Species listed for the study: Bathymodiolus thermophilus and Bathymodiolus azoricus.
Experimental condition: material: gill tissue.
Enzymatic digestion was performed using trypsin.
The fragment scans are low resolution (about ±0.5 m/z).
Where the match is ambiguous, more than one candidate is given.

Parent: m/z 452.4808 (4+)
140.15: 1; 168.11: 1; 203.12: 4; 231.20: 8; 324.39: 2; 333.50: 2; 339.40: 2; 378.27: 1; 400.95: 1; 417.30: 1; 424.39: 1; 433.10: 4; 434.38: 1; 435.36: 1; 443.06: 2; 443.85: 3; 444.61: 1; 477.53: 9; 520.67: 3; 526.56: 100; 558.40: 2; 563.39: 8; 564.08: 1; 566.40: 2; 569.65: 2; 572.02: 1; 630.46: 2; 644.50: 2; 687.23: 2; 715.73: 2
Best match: TEFGIQHITDEFNKK
Confidence: 99%
Not ruled out: none in contention
Molecular formula: C81H123N21O26; Theoretical neutral mass: 1805.8948 Da; Precursor mass error: -0.4 ppm; Intensity explained: 73%; Bonds covered: 5 of 14; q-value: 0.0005
Fragment matches: a2 = 203.12; b2 = 231.20; y5++ = 333.50; y12+++ = 477.53; y13+++ = 526.56; y14+++ = 569.65; y11++ = 687.23